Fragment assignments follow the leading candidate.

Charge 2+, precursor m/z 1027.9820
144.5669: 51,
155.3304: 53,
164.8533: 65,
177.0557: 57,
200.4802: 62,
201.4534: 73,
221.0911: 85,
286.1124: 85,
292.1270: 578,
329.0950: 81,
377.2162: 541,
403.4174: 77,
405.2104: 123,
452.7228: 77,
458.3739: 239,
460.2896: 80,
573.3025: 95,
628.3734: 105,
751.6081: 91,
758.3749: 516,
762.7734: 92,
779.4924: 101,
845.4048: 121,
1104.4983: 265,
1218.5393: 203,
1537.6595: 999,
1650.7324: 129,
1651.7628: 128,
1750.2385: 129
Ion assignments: {"y7": 758.3749, "y8 +S": 845.4048, "y10 +GW(ox)": 1104.4983, "y11 +N": 1218.5393, "y14 +GDF": 1537.6595, "y15 +I": 1650.7324, "b2 +YG": 221.0911, "b3 +A": 292.1270, "b4 +I": 405.2104, "a4": 377.2162}
Top candidate: YGAIIGDFNGW(ox)SPTENAAR
Assignment confidence: low
Measured neutral mass: 2053.949 Da

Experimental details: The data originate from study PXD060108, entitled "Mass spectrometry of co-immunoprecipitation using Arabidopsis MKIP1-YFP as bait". The sample under study is from Arabidopsis thaliana. Sample details: strain: Col-0; extract: anti-YFP co-immunoprecipitate. Proteolytic enzyme: trypsin. Mass spectrometer: Q Exactive. Fragments with a clear isotope pattern were recalculated as singly charged ions.